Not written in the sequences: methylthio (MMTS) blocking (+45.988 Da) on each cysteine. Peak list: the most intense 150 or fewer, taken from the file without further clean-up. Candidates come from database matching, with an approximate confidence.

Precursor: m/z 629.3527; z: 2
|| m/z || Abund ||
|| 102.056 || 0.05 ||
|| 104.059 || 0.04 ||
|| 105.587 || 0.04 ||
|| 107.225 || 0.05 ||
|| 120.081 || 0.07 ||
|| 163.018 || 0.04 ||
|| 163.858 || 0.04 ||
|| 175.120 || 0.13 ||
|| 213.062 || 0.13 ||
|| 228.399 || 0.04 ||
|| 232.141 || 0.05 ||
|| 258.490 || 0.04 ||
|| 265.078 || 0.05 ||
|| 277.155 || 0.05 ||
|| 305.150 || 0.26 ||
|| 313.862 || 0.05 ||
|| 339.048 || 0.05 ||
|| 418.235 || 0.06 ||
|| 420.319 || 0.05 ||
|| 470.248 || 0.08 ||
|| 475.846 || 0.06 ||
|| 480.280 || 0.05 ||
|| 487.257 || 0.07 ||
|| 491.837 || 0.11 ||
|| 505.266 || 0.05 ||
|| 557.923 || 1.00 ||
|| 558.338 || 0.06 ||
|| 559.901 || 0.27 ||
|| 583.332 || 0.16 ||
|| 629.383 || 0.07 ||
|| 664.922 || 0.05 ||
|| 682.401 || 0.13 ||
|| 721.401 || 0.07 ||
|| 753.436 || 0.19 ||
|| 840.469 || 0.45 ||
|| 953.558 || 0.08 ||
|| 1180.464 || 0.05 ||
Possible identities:
1. [Formyl]-YLLSAVLTGHR (85%)
2. another sequence or form (15%)
Modified residues: formylation on the N-terminus | Precursor error: +2.5 ppm | Explained intensity: 40% | Bonds covered: 7 of 10 | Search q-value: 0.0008 | From protein: EMILIN-1 (Emilin1, Q99K41) | Protein's organism: Mus musculus | Observed mass: 1256.691 Da
Assignments: y1 175.120, y4 470.248, y5 583.332, y6 682.401, y7 753.436, y8 840.469, y9 953.558, b2 305.150, b3 418.235, b4 505.266, b4-H2O 487.257, a2 277.155

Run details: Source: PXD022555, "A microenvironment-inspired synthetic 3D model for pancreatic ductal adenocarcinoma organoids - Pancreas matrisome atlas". The sample was sourced from Mus musculus. Sample details: strain: C57BL/6; material: pancreas; health: normal; extract: extracellular matrix proteins. The protease here was trypsin. Instrument: Q Exactive HF-X.